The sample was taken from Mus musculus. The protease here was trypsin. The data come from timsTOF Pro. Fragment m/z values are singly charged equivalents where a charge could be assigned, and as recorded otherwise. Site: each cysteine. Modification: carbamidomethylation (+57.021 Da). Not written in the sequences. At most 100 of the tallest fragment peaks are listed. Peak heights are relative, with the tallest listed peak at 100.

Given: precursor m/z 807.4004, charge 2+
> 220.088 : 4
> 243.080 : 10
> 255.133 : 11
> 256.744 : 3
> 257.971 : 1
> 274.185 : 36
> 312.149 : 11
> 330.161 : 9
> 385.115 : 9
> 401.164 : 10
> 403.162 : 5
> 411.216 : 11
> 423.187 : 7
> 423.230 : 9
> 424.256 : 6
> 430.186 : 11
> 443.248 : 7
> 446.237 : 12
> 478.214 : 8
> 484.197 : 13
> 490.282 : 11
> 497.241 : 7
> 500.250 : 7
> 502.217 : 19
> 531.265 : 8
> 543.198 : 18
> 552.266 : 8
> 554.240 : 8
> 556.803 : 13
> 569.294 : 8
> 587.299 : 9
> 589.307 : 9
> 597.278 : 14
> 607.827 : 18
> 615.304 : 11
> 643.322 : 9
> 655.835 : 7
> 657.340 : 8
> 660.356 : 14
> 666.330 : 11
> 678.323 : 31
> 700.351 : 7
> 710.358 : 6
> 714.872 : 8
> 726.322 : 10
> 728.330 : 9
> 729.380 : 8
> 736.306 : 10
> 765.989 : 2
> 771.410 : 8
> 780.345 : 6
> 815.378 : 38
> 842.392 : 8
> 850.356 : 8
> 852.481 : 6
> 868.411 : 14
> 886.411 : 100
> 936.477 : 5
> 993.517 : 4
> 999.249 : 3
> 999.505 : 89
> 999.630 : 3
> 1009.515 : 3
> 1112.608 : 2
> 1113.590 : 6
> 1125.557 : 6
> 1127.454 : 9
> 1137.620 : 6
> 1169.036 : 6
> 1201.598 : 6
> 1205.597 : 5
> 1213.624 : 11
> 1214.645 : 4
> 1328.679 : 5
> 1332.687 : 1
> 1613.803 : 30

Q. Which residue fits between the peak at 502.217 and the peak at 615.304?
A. It works out to 113.087, which fits leucine or isoleucine (L/I) (residue mass 113.084).

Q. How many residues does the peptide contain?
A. Number of residues: 15.

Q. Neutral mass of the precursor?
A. 1612.786 Da, found by subtracting 1.00728 from the m/z and multiplying the difference by 2.

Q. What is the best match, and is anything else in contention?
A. ADVDTILAHTMGDVR, 0.99

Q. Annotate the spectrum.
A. {"274.185": "y2", "401.164": "b4", "403.162": "internal MGDV", "443.248": "internal DTIL", "446.237": "y4", "484.197": "b5-H2O", "500.250": "y9^2", "502.217": "b5", "556.803": "y10^2", "597.278": "b6-H2O", "615.304": "b6", "655.835": "y12-H2O^2", "678.323": "y6", "710.358": "b7-H2O", "815.378": "y7", "868.411": "y8-H2O", "886.411": "y8", "936.477": "b9", "999.505": "y9", "1112.608": "y10", "1213.624": "y11", "1328.679": "y12", "1613.803": "precursor"}

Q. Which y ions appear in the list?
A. y2, y4, y6, y7, y8, y9, y10, y11 and y12.

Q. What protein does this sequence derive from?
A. Laminin subunit beta-2 (Lamb2, Q61292), residues 1568 to 1582.

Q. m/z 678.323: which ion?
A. m/z 678.323 is y6: the last 6 residues (TMGDVR), charge 1+.

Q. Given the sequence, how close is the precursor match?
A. Compared with the calculated m/z (807.4012), the error amounts to -1.0 ppm.